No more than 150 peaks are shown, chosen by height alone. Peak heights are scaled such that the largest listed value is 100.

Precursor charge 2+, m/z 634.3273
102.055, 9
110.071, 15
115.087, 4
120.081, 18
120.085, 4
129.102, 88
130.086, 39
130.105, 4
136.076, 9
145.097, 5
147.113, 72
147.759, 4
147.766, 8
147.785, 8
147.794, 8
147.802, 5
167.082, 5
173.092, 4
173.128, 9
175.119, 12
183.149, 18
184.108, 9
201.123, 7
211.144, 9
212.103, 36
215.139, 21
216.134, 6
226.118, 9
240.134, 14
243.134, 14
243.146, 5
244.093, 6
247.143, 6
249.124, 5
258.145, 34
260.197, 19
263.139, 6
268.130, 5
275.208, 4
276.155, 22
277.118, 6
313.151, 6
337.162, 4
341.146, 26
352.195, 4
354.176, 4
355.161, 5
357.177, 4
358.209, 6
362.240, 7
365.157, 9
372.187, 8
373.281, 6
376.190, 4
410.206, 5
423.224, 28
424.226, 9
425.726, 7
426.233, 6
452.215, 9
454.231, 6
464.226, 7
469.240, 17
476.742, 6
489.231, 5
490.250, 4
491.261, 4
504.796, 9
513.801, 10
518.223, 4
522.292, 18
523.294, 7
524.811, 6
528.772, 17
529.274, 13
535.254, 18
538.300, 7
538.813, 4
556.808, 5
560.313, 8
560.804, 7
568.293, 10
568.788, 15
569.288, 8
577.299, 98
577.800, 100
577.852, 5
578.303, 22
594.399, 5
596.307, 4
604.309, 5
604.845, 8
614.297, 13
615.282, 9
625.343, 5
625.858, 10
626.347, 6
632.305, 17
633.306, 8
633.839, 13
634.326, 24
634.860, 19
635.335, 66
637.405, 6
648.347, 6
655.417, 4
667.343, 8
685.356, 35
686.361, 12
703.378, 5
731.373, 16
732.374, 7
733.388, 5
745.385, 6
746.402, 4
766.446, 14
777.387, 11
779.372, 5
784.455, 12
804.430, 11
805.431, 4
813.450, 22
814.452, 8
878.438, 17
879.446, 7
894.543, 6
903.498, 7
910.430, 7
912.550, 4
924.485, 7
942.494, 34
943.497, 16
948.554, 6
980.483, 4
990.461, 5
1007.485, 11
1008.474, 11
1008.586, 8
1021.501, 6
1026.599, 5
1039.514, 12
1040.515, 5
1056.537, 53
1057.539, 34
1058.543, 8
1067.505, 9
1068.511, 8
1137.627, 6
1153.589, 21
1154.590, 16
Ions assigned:
  102.06 immonium E
  120.08 immonium F
  129.10 y1-H2O
  130.09 y1-NH3
  130.11 y1-H2O+i
  136.08 immonium Y
  147.11 y1
  183.15 a2
  184.11 int(PN-CO)
  211.14 b2
  212.10 int(PN)
  244.09 int(NE)
  247.14 int(VF)
  249.12 int(FE-CO)
  258.15 y2-H2O
  263.14 int(YV)
  276.16 y2
  277.12 int(FE)
  341.15 int(PNE)
  354.18 int(NEK-H2O)
  372.19 int(NEK)
  376.19 int(VFE)
  410.21 int(YVF)
  423.22 y3
  424.23 y3+i
  426.23 a4
  454.23 b4
  469.24 int(PNEK)
  522.29 y4
  523.29 y4+i
  528.77 y8^2
  529.27 y8^2+i
  535.25 int(NEKY)
  538.30 int(KYVF)
  568.29 y9-H2O^2
  568.79 y9-NH3^2
  569.29 y9-NH3^2+i
  577.30 y9^2
  577.80 y9^2+i
  578.30 y9^2+2i
  632.31 int(PNEKY)
  633.31 int(PNEKY)+i
  633.84 parent^2
  667.34 y5-H2O
  685.36 y5
  686.36 y5+i
  731.37 int(PNEKYV)
  732.37 int(PNEKYV)+i
  733.39 int(PNEKYV)+2i
  745.39 b6
  813.45 y6
  814.45 y6+i
  924.49 y7-H2O
  942.49 y7
  943.50 y7+i
  1039.51 y8-NH3
  1040.52 y8-NH3+i
  1056.54 y8
  1057.54 y8+i
  1058.54 y8+2i
  1153.59 y9
  1154.59 y9+i
Suggested sequence: IPNEKYVFEK picked at isotope +1
Confidence: 0.90
Mods: none; Formula: C60H91N13O17; Theoretical neutral mass: 1265.6656 Da; Intensity explained: 62%; Backbone bonds with an ion: 9 of 9; Residues whose order the peaks leave open: none

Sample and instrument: Material from Borreliella burgdorferi was analysed.